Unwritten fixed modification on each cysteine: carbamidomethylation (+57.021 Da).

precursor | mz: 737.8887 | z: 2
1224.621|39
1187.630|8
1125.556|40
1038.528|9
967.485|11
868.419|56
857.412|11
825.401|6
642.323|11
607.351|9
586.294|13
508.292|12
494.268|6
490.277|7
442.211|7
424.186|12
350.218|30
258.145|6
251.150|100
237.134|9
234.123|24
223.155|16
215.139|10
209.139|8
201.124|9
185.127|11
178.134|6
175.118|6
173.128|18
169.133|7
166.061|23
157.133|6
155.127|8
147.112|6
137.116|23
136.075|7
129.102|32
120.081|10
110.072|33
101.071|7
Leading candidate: LHVSAVPESLPCR[+10.0083]
P(correct): 0.99
Modified residues: a heavy SILAC label on R13
Formula: C57[13C]6H105N15[15N]4O19S
Precursor error: -0.6 ppm
Matched intensity: 66%
Bond coverage: 8 of 12
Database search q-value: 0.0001
Residues whose order the peaks leave open: L1-H2, P7-E8, S9-L10, P11-C12
What each peak is:
m/z 185.13: y1
m/z 442.21: y3
m/z 642.32: y5
m/z 868.42: y7
m/z 967.49: y8
m/z 1038.53: y9
m/z 1125.56: y10
m/z 1224.62: y11
m/z 251.15: b2
m/z 350.22: b3
m/z 508.29: b5
m/z 607.35: b6
m/z 490.28: b5-H2O
m/z 223.16: a2
m/z 173.13: internal SL-CO
m/z 201.12: internal SL
m/z 209.14: internal HV-CO
m/z 237.13: internal HV
m/z 258.15: internal VSA
m/z 110.07: imm. H

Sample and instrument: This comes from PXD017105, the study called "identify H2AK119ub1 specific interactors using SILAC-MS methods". Organism of origin: Homo sapiens. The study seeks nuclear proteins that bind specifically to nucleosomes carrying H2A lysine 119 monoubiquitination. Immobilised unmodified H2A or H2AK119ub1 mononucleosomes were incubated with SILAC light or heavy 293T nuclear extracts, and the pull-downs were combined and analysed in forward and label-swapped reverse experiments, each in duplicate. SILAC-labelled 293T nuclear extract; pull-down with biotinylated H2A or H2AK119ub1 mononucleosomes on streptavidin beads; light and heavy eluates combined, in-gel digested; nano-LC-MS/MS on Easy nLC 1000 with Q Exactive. Experimental condition: strain: HEK293T; material: nuclear extract pull-down; extract: mononucleosome pull-down, in-gel digest; bait: H2AK119ub1 mononucleosome and unmodified H2A mononucleosome mixed. Digestion was done with trypsin. Run on Q Exactive, fragmented with HCD.